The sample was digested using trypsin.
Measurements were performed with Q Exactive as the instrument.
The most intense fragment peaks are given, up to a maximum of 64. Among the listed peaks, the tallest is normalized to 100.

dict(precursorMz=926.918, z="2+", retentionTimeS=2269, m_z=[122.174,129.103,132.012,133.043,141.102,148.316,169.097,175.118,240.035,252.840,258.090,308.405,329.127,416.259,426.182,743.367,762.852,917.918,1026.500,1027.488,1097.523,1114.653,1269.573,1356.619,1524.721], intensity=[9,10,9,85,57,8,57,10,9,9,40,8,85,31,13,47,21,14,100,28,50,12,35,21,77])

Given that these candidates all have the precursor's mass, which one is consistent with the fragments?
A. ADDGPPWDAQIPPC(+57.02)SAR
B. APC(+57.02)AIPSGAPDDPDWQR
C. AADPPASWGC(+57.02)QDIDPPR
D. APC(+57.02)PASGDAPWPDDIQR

Answer D: APC(+57.02)PASGDAPWPDDIQR. The b and y ion matches total 1 for A, 5 for B, 1 for C and 12 for D.

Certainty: 0.99
Explained peaks: 133.043 (imm(C(cam))), 141.102 (a2), 169.097 (b2), 175.118 (y1), 258.090 (int PC(+57.02)), 329.127 (b3), 416.259 (y3), 426.182 (b4), 743.367 (y6), 762.852 (y14^2), 917.918 (p-H2O^2), 1026.500 (y8), 1097.523 (y9), 1269.573 (y11), 1356.619 (y12), 1524.721 (y14)